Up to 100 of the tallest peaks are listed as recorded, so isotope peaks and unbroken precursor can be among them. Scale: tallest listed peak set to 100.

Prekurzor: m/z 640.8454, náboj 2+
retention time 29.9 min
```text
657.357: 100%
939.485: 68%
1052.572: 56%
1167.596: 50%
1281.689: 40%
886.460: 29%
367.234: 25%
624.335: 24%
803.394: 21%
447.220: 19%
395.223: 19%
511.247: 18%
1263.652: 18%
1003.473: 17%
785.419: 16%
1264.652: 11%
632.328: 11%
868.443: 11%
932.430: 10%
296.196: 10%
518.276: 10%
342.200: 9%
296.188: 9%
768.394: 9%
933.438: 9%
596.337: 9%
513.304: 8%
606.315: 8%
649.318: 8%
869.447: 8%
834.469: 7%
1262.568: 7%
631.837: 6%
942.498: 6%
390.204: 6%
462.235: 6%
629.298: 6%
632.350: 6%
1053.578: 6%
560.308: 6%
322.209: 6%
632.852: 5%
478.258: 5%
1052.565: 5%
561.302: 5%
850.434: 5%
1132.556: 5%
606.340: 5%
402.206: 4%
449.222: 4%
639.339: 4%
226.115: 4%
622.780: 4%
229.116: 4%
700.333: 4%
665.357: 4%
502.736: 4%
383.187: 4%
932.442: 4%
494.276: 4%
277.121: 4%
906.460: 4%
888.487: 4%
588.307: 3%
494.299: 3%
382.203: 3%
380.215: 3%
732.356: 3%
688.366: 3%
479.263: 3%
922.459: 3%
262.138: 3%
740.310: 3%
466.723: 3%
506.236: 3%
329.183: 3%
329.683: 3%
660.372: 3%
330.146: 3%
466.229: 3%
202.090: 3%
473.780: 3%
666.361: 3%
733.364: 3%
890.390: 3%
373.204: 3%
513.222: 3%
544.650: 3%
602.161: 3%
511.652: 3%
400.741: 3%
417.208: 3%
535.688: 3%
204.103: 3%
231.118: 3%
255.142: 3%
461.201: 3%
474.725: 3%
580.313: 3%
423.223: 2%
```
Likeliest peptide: IDLAT[-18.0106]QPIGQDK [very low]
Measured neutral mass: 1279.676 Da
What each peak is: 229.116 (b2) | 262.138 (y2) | 329.183 (y6(2+)) | 342.200 (b3) | 390.204 (y3) | 395.223 (b4-H2O) | 447.220 (y4) | 478.258 (b5-H2O) | 479.263 (b5-H2O+i) | 511.247 (internal PIGQD) | 518.276 (y10-NH3(2+)) | 560.308 (y5) | 596.337 (a6) | 606.315 (b6-H2O) | 624.335 (b6) | 631.837 (parent-H2O(2+)) | 632.328 (parent-NH3(2+)) | 657.357 (y6) | 768.394 (y7-NH3) | 785.419 (y7) | 834.469 (b8) | 850.434 (y8-H2O) | 868.443 (y8) | 869.447 (y8+i) | 922.459 (y9-NH3) | 939.485 (y9) | 1052.572 (y10) | 1053.578 (y10+i) | 1167.596 (y11)

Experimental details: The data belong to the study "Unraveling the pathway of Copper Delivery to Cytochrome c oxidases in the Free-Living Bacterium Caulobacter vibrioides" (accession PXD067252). The sample derives from Caulobacter vibrioides NA1000. Experimental condition: strain: NA1000; material: whole cells. Enzyme: trypsin. Spectrometer: timsTOF Pro.